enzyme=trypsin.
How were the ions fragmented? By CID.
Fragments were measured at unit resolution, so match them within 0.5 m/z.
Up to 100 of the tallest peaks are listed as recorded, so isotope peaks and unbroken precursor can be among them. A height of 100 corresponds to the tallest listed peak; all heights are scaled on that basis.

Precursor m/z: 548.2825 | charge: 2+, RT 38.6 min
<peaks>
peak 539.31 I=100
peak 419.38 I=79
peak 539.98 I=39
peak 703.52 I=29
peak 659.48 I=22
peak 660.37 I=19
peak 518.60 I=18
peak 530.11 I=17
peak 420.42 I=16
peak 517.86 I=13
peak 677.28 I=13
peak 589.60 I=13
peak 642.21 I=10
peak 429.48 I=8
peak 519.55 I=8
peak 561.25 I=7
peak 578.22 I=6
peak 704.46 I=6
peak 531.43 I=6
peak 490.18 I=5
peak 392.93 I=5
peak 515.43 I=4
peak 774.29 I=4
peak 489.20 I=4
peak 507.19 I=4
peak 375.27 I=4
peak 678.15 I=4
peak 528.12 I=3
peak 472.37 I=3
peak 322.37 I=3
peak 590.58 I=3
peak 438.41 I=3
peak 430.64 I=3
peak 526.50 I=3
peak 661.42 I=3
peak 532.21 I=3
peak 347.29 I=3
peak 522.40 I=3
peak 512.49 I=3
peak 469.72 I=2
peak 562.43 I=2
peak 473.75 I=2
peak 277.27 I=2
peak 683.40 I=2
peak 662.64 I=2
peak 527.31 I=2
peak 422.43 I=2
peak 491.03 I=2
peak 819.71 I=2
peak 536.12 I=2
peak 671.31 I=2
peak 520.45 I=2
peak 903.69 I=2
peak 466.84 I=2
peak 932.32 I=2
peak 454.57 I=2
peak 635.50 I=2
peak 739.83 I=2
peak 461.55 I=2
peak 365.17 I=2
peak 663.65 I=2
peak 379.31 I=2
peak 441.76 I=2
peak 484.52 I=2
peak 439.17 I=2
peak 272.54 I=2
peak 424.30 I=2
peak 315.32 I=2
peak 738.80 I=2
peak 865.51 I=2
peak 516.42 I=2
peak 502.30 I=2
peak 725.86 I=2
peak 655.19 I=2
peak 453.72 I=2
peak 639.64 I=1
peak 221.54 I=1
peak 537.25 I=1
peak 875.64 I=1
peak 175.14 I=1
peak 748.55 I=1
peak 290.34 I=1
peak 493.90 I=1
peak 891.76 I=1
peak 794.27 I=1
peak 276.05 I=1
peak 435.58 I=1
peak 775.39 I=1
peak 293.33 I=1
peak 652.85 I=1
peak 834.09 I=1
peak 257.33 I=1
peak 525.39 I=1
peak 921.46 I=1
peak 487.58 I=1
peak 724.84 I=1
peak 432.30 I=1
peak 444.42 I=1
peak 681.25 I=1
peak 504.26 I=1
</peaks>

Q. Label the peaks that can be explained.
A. y3 419.38, y5 589.60, y6 703.52, b5 507.19, b6 578.22, b7 677.28, y8-H2O^2 429.48, b4-H2O 375.27, b5-H2O 489.20, b5-NH3 490.18, b6-NH3 561.25, b7-H2O 659.48, precursor-H2O^2 539.31, y3 M+1 420.42, b5-NH3 M+1 491.03, b6-NH3 M+1 562.43, y5 M+1 590.58, b7 M+1 678.15, y6 M+1 704.46

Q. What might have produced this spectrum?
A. YGTANAVPFR
Estimated confidence: 0.99

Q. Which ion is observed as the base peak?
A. The identity of the m/z 539.31 peak is precursor-H2O^2: the whole peptide after loss of water.

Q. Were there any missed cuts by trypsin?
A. None were missed.